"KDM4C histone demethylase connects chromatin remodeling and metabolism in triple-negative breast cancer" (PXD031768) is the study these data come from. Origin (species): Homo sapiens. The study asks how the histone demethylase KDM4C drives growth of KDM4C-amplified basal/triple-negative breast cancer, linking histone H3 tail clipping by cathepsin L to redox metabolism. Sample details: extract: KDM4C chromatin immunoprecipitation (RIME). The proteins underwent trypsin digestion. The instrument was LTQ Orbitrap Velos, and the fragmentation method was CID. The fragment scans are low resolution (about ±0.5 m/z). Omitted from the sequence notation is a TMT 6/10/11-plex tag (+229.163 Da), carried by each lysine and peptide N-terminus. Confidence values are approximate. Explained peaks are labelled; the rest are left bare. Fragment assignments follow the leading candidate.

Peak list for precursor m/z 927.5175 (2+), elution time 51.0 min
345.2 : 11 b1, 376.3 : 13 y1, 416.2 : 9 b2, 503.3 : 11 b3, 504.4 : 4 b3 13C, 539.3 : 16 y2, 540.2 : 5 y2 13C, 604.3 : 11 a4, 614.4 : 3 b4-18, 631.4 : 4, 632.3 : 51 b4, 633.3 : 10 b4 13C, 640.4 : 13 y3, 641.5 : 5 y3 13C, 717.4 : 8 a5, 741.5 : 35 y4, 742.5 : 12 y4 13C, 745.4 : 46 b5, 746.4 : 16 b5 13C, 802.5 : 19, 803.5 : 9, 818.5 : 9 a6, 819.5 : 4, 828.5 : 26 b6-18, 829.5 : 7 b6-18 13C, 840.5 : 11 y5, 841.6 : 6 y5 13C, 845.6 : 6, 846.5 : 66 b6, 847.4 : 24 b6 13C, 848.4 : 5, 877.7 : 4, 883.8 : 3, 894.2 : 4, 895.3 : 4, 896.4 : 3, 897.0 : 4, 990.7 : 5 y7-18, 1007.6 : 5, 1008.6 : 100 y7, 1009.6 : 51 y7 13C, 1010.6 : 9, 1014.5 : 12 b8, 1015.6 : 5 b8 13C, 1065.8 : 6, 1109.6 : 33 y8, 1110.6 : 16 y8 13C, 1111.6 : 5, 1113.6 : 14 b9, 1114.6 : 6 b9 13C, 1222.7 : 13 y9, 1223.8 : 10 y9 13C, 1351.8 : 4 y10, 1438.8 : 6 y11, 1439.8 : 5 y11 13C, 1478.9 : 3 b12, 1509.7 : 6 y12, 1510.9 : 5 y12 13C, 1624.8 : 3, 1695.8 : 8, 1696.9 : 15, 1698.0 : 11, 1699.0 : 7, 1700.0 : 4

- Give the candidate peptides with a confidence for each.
  DASELTPAVTTYK 0.99

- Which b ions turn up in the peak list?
  b1, b2, b3, b4, b5, b6, b8, b9 and b12.

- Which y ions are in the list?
  y1, y2, y3, y4, y5, y7, y8, y9, y10, y11 and y12.

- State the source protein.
  Immunoglobulin G-binding protein G (spg, P06654, Streptococcus sp.), residues 288 to 300.

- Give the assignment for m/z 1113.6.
  m/z 1113.6 = b9; the first 9 residues (DASELTPAV), charge 1+.